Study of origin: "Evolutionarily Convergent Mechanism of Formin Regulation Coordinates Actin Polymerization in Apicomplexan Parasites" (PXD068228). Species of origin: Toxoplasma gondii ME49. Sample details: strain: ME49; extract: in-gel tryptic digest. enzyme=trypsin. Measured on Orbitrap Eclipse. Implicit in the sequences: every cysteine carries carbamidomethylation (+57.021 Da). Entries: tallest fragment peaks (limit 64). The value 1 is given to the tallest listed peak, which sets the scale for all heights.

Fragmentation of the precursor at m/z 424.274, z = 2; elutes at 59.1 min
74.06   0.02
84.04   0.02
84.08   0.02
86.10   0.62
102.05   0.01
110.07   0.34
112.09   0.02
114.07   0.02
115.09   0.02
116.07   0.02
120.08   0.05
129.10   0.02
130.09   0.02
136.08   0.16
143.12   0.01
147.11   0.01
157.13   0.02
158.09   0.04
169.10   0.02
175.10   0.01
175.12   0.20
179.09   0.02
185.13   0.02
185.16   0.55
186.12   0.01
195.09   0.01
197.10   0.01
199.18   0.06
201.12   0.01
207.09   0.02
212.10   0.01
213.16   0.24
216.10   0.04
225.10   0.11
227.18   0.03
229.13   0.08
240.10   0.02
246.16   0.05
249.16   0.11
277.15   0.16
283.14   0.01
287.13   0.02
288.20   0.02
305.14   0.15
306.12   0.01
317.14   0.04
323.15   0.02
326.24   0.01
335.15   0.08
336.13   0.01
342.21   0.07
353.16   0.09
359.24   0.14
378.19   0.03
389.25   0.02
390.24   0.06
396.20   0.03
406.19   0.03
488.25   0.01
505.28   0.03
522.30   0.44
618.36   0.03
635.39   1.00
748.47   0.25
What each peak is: 175.12 y1 +R | 246.16 y2 +A | 359.24 y3 +L | 522.30 y4 +Y | 635.39 y5 +L | 748.47 y6 +L | 213.16 b2 +VL | 326.24 b3 +L | 158.09 y1-NH3 | 229.13 y2-NH3 | 342.21 y3-NH3 | 505.28 y4-NH3 | 618.36 y5-NH3 | 185.16 a2 | 157.13 internal-LA-CO | 185.13 internal-LA | 199.18 internal-LL-CO | 227.18 internal-LL | 249.16 internal-LY-CO | 277.15 internal-LY | 390.24 internal-LLY | 86.10 immonium L/I | 112.09 immonium R-NH3 | 136.08 immonium Y
Assignment: VLLYLAR
Match probability: 99%
Mods: none | Formula: C41H70N10O9 | Bonds covered: 6 of 6 | Species: Toxoplasma gondii